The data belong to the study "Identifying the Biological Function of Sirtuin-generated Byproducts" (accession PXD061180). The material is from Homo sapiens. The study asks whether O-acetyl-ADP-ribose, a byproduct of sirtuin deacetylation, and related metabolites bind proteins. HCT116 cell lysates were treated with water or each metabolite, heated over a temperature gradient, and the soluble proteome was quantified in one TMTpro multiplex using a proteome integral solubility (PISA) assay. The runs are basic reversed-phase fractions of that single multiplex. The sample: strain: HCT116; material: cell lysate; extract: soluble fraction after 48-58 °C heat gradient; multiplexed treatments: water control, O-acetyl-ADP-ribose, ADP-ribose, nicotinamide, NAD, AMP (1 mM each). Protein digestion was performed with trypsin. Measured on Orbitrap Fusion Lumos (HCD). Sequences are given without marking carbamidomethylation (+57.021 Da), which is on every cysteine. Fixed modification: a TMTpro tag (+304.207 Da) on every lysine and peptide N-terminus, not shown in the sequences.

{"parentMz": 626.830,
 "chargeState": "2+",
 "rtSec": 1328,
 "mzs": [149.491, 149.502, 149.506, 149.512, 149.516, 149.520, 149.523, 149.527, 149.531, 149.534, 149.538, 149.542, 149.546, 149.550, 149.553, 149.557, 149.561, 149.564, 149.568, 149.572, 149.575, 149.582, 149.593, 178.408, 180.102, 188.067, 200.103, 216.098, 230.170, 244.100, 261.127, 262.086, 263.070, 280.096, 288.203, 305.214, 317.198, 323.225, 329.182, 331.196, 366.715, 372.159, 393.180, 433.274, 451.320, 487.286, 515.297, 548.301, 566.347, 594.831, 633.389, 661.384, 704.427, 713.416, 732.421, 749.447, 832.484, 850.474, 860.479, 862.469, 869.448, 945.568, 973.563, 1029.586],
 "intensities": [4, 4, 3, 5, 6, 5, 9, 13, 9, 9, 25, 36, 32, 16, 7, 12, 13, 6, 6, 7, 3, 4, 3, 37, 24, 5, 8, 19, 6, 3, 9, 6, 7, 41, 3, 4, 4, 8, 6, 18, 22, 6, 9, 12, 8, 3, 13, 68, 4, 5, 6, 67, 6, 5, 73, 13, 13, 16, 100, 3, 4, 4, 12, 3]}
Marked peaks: 200.103 (internal-AQ); 216.098 (y2-CH4SO); 261.127 (internal-LM(+15.99)); 262.086 (y2-H2O); 263.070 (y2-NH3); 280.096 (y2); 305.214 (intact tag); 329.182 (y3-CH4SO); 393.180 (y3); 433.274 (b1); 548.301 (b2); 594.831 (precursor-CH4SO++); 633.389 (a3); 661.384 (b3); 704.427 (a4); 732.421 (b4); 832.484 (a5); 860.479 (b5); 945.568 (a6); 973.563 (b6)
Top hit: QDLAQLM(+15.99)N - secure
Modified residues: oxidation on M7
Calculated monoisotopic mass: 1251.6454 Da
Share of listed intensity explained: 52%
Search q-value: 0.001
Termini: one end was not made by the enzyme
Residues the ladder does not order: M7-N8